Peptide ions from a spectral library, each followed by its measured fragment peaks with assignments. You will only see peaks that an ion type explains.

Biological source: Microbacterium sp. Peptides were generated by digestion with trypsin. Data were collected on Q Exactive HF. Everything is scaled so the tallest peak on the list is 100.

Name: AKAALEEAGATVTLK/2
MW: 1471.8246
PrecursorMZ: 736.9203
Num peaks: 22
129.102 100 y1-H2O+
147.113 14 y1+
200.139 40 b2+
253.165 11 b3-H2O+
260.196 6 y2+
271.176 19 b3+
342.212 11 b4+
361.244 18 y3+
384.262 4 internal KAAL
427.300 7 a5+
455.293 10 b5+
460.309 5 y4+
561.361 5 y5+
584.338 5 b6+
689.417 20 y7+
713.369 4 b7+
760.449 20 y8+
889.493 38 y9+
1018.538 48 y10+
1131.625 36 y11+
1202.660 22 y12+
1273.699 45 y13+
Match probability: 99%

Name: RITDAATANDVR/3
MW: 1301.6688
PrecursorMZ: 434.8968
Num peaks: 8
175.119 78 y1+
274.188 100 y2+
486.266 31 b4+
503.253 25 y4+
557.303 62 b5+
574.289 26 y5+
628.329 26 b6+
712.359 32 b7-NH3+
Match probability: 99%

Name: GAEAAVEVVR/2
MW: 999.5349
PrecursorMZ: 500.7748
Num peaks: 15
72.081 34 imm V
101.071 46 a2+
102.055 54 imm E
129.066 100 b2+
175.118 37 y1+
201.086 14 internal AE
258.107 38 b3+
274.187 11 y2+
329.147 10 b4+
373.257 23 y3+
400.185 9 b5+
601.369 80 y5+
672.403 95 y6+
743.439 71 y7+
872.486 11 y8+
Match probability: 99%